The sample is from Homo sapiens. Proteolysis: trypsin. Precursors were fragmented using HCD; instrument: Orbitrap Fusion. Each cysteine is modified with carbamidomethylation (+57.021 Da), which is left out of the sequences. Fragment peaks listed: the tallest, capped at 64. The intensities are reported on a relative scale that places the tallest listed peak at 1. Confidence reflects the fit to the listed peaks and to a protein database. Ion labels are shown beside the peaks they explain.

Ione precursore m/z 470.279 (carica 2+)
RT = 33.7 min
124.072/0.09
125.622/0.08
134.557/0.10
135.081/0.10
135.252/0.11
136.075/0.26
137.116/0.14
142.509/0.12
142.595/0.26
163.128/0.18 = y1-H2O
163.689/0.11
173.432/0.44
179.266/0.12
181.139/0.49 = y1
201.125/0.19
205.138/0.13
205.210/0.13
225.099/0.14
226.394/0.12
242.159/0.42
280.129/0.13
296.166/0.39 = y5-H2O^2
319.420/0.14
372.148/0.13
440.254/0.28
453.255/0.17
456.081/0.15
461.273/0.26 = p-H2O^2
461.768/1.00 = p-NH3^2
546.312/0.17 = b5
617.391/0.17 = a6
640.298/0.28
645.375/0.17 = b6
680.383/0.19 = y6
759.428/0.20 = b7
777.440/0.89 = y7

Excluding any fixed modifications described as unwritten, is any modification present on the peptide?
Yes. The peptide carries the following: a heavy SILAC label on R1 and a heavy SILAC label on R8.

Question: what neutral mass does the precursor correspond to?
Applying (m/z − 1.00728) × 2 yields 938.543 Da.

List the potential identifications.
R[+6.0201]PAQSVNR[+6.0201] - 0.99

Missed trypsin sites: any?
There are none.

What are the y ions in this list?
y1, y6 and y7.

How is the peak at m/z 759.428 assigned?
At m/z 759.428: b7, corresponding to the first 7 residues (RPAQSVN), charge 1+.